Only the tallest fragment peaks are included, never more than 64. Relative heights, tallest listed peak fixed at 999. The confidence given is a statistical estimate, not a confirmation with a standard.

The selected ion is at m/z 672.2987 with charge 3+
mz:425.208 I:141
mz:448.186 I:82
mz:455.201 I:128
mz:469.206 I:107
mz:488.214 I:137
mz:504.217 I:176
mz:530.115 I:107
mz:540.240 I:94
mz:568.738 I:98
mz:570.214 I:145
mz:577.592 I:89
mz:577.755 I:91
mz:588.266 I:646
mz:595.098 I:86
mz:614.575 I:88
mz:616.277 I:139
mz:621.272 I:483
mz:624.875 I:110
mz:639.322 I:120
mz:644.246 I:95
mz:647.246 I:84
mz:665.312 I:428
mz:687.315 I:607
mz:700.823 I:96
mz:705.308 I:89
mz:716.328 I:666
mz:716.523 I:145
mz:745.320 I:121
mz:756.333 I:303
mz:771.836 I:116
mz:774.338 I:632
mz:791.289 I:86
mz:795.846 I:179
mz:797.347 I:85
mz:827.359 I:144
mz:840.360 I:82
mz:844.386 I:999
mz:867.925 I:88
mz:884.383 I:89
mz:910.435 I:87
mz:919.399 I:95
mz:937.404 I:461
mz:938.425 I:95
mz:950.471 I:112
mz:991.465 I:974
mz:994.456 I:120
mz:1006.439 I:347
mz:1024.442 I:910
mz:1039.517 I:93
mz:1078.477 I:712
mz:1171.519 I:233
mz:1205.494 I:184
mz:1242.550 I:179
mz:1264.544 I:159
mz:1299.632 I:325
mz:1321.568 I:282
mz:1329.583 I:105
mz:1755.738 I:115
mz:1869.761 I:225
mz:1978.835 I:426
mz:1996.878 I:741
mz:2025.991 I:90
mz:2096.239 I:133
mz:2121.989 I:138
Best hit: KDGEWASYSFQQYYDK
Estimated probability: 99%
Not ruled out: -
Calculated mass: 2013.8745 Da
Precursor mass error: -0.1 ppm
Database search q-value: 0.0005
Fragment assignments: 425.208: y3, 469.206: b8^2, 504.217: b9-17^2, 588.266: y4, 616.277: b5, 621.272: y9^2, 687.315: b6, 705.308: b12-18^2, 716.328: y5, 756.333: b7-18, 774.338: b7, 795.846: b13^2, 827.359: y6-17, 844.386: y6, 919.399: b8-18, 937.404: b8, 991.465: y7, 1006.439: b9-18, 1024.442: b9, 1078.477: y8, 1171.519: b10, 1869.761: y15-17

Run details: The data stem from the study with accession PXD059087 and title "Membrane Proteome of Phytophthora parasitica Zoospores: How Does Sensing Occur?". The sample was taken from Phytophthora nicotianae. The sample: material: zoospore cell body membrane fraction; time: zoospore stage; medium: V8 liquid medium, then 2% water agar for 7 days, zoospores released in water; extract: membrane-enriched (Mem-PER), SDS-PAGE gel band in-gel tryptic digest. Digested with trypsin. The mass spectrometer used for acquisition was timsTOF Pro.